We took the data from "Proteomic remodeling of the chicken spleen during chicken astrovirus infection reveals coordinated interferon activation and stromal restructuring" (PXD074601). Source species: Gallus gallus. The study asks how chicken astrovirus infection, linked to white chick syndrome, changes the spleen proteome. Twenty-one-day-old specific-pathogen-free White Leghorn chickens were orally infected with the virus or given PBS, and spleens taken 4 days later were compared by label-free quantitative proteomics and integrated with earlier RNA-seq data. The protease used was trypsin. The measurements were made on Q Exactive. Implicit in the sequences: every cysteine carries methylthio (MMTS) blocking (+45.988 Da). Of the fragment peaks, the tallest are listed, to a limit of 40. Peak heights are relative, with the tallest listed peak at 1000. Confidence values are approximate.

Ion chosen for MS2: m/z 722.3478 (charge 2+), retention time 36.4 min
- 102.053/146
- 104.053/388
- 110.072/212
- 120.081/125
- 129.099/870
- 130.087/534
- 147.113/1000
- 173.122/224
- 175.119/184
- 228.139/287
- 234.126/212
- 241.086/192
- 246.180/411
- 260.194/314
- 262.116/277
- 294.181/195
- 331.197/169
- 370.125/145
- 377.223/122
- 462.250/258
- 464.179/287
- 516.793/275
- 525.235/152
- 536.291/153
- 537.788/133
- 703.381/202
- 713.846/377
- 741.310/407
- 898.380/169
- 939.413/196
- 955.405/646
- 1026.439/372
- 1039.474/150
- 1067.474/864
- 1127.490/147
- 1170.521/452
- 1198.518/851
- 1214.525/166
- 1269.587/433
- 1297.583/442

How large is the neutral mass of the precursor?
Using (m/z − 1.00728) × 2, the mass is 1442.681 Da.

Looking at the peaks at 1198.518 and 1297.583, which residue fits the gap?
A residue mass of 99.068, that of valine (V), matches the observed gap of 99.065.

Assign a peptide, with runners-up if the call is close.
1) [-17.0265]-QEESQRPTQMVK: very high, 99%

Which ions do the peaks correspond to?
147.113 = y1 | 246.180 = y2 | 377.223 = y3 | 703.381 = y6 | 537.788 = y9^2 | 241.086 = b2 | 370.125 = b3 | 741.310 = b6 | 939.413 = b8 | 1067.474 = b9 | 1198.518 = b10 | 1297.583 = b11 | 130.087 = y1-NH3 | 525.235 = b9-H2O^2 | 1039.474 = a9 | 1170.521 = a10 | 1269.587 = a11 | 713.846 = parent-NH3^2 | 104.053 = immonium M

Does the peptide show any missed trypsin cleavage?
No.

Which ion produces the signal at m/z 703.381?
The ion at m/z 703.381 is y6, corresponding to the last 6 residues (PTQMVK), charge 1+.